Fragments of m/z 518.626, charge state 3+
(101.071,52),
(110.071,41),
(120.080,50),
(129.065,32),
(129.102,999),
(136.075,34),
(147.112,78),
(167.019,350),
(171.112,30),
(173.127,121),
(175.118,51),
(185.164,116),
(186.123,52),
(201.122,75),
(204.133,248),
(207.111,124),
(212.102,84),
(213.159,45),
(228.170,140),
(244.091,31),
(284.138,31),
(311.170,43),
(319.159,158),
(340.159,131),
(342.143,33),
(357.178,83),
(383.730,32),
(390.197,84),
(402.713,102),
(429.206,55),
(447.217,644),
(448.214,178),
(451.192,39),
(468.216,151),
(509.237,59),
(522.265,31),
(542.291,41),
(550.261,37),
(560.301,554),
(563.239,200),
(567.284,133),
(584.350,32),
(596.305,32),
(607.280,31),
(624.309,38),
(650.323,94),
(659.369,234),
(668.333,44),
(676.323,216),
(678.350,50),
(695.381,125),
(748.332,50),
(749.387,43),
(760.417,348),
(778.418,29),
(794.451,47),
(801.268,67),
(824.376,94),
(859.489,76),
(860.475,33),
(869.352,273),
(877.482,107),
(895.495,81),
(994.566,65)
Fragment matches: 147.112 = y(1), 204.133 = y(2), 319.159 = y(3), 390.197 = y(4), 447.217 = y(5), 560.301 = y(6), 659.369 = y(7), 760.417 = y(8), 859.489 = y(9), 228.170 = b(2), 695.381 = b(6), 794.451 = b(7), 895.495 = b(8), 994.566 = b(9), 129.102 = y(1)-H2O, 186.123 = y(2)-H2O, 429.206 = y(5)-H2O, 542.291 = y(6)-H2O, 678.350 = b(6)-NH3, 877.482 = b(8)-H2O, 129.065 = internal GA, 171.112 = internal IG, 173.127 = internal VT-CO, 185.164 = internal VI-CO, 201.122 = internal VT, 212.102 = internal PN, 213.159 = internal VI, 244.091 = internal GAD, 340.159 = internal PNQ, 357.178 = internal IGAD, 468.216 = internal PNQQ, 567.284 = internal PNQQV, 668.333 = internal PNQQVT, 101.071 = Q immonium
Best match: VKPNQQVTVIGADGK
Confidence in the match: 99%
Other contenders: none close
Elemental formula: C67H116N20O22 | Theoretical neutral mass: 1552.8573 Da | Cleavages seen: 10 of 14 | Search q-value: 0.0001 | Taxon: Vibrio cholerae

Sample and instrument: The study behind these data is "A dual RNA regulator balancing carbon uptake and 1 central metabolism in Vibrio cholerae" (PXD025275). This sample is of Vibrio cholerae O1 biovar El Tor str. N16961 origin. Recorded for this sample: material: cell lysate immunoprecipitate; genotype: wild type with SPA-tagged vcdP over-expression plasmid; treatment: anti-FLAG pull-down; medium: LB; time: mid-log phase. The proteins underwent trypsin digestion. Instrument: Q Exactive Plus; fragmentation: HCD.